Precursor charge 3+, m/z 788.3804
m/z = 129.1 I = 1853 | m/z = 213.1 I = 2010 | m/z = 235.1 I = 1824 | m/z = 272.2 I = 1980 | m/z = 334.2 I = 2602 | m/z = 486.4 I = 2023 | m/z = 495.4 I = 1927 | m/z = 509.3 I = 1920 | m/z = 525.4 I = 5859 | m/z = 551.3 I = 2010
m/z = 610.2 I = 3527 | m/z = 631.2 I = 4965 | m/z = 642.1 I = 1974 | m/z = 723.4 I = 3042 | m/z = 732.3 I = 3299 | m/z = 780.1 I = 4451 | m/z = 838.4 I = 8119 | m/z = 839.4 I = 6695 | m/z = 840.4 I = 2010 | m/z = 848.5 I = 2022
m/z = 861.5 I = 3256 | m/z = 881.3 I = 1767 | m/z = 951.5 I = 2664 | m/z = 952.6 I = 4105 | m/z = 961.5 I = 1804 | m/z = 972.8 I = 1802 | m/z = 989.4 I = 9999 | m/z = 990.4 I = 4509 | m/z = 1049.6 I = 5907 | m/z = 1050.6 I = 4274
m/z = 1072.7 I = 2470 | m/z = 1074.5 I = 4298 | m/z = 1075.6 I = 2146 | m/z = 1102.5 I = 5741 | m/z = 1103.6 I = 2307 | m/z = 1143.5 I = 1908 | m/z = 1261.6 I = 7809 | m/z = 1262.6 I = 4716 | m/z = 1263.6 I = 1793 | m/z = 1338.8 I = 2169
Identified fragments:
mz,ion
129.1,y1-H2O+
486.4,b9-H2O++
495.4,b9++
525.4,y8++
551.3,y4+
631.2,y10++
732.3,b7+
861.5,b8+
952.6,y7+
961.5,a9+
989.4,b9+
990.4,b9+ 13C
1049.6,y8+
1050.6,y8+ 13C
1102.5,b10+
1103.6,b10+ 13C
1261.6,y10+
1262.6,y10+ 13C
Match: TSNRASDEQIPDPWSQYLQK (confidence 90%)
Modifications: none; Precursor mass error: +0.2 ppm; Matched intensity: 55%; Cleavages seen: 7 of 19; Residues whose order the peaks leave open: T1-D7, P11-D12, W14-Q16, Y17-K20

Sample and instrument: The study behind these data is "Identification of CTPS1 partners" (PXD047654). The analysed material came from Homo sapiens. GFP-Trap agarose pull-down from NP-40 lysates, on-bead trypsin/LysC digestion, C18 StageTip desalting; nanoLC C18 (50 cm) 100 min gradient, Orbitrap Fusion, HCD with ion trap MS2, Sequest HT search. Conditions of this sample: strain: HEK293T; material: cells; extract: GFP-Trap immunoprecipitate, on-bead tryptic digest. Peptides were generated by digestion with trypsin. Data were collected with HCD fragmentation on Orbitrap Fusion. Fragment masses are of low resolution, good to about 0.5 m/z.